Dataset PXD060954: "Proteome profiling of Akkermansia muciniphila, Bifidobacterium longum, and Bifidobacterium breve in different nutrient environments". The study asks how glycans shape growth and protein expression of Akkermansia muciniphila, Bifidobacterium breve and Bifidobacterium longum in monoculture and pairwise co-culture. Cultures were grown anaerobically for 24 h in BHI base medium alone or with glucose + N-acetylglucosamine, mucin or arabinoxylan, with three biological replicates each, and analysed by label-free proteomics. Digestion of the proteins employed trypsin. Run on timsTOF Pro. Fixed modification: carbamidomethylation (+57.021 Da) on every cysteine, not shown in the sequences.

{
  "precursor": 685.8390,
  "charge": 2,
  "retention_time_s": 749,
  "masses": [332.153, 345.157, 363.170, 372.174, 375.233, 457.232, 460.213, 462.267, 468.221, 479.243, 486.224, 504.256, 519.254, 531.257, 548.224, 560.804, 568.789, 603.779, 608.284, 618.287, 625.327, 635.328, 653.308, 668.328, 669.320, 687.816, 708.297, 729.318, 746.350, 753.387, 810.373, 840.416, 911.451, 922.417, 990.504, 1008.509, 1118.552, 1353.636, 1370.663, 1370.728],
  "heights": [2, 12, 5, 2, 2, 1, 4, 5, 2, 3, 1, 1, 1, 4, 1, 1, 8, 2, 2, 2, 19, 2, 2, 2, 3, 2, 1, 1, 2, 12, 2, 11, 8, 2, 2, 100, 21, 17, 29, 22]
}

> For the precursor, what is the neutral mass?
Using (m/z − 1.00728) × 2, the mass is 1369.663 Da.

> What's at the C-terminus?
Arginine, i.e. R.

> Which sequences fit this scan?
{"FSQPASQYSSLR": "secure"}

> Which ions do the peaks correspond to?
b3-H2O (345.16), b3 (363.17), y3 (375.23), b4 (460.21), y4 (462.27), b5 (531.26), y10(2+) (568.79), y11-NH3(2+) (603.78), b6 (618.29), y5 (625.33), b7-NH3 (729.32), b7 (746.35), y6 (753.39), y7 (840.42), y8 (911.45), y9-H2O (990.50), y9 (1008.51), y10-H2O (1118.55), prec (1370.66)